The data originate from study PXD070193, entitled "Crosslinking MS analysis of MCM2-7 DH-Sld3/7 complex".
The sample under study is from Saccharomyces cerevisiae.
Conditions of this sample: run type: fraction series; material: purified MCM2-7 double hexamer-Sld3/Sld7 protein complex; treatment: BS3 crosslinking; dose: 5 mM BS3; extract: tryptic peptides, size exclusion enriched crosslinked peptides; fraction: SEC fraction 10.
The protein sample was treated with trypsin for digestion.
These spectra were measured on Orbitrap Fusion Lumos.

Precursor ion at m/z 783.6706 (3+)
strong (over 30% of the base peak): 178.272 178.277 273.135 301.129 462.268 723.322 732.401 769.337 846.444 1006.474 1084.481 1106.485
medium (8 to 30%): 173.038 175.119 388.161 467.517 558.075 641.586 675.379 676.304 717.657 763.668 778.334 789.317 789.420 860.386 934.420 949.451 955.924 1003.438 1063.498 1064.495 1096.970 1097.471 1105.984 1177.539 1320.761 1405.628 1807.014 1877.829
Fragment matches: 175.12 = y1+ +R, 462.27 = y4+ +SSL, 675.38 = y7+ +GGV, 732.40 = y8+ +G, 789.42 = y9+ +G, 846.44 = y10+ +G, 1006.47 = y11+ +C(+57.02), 1063.50 = y12+ +G, 1177.54 = y14+ +GG, 1405.63 = y18+, 301.13 = b2+ +HY, 388.16 = b3+ +S, 273.14 = a2+, 1064.50 = y12+ isotope
Proposed peptides: {"HYSS(+79.97)SRSGGGGGGGGC(+57.02)GGGGGVSSLR picked at isotope +2": "low", "HYSSS(+79.97)RSGGGGGGGGC(+57.02)GGGGGVSSLR picked at isotope +2": "very low", "HYSSSRS(+79.97)GGGGGGGGC(+57.02)GGGGGVSSLR picked at isotope +2": "very low"}
Too few site-determining ions to place the modification firmly.
Taxon: Homo sapiens